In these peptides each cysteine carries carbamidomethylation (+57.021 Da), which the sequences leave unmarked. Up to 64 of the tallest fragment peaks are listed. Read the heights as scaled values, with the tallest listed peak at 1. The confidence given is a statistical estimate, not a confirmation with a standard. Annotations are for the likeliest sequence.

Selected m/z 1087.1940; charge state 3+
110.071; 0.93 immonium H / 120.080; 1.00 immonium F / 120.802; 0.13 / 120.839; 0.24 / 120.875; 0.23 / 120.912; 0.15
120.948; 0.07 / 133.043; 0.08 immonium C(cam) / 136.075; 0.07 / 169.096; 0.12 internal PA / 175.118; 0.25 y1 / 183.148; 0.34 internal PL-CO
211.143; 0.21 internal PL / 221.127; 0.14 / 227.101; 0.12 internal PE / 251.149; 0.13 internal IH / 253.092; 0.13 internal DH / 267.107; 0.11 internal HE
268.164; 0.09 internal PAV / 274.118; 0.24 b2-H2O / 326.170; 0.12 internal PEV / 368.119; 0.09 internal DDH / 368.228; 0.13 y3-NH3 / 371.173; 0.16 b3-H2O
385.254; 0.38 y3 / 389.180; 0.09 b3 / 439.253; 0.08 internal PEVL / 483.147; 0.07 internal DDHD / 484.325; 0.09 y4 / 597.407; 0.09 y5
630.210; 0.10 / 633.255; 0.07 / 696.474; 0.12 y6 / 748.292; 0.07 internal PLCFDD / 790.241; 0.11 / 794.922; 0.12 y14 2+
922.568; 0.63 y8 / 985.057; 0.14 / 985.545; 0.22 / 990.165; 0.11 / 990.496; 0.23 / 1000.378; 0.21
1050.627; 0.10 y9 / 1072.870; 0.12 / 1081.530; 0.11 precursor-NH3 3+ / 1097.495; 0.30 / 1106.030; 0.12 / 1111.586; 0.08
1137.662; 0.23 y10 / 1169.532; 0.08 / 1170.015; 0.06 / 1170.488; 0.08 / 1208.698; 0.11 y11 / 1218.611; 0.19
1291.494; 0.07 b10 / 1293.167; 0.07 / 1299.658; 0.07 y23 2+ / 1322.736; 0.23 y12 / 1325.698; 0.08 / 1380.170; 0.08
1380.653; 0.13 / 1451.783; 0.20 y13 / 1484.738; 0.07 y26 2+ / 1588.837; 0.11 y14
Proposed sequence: [Carbamyl]-TFPLCFDDHDPAVIHENASQPEVLVPIR
Est. probability: 90%
Precursor error: -5.1 ppm
Matched intensity: 67%
Cleavages seen: 16 of 27
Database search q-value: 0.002
Organism: Homo sapiens
Measured neutral mass: 3258.560 Da
Residues whose order the peaks leave open: T1-F2, L4-C5, F6-D10, P11-I14, P21-E22, P26-I27

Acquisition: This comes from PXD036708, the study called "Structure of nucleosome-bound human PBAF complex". Organism(s): Homo sapiens. Experimental condition: strain: Expi293F; material: purified recombinant PBAF complex bound to acetylated nucleosome; treatment: DSS cross-linking with ADP-BeF3. Cleavage enzyme: trypsin. Measured on Q Exactive (HCD).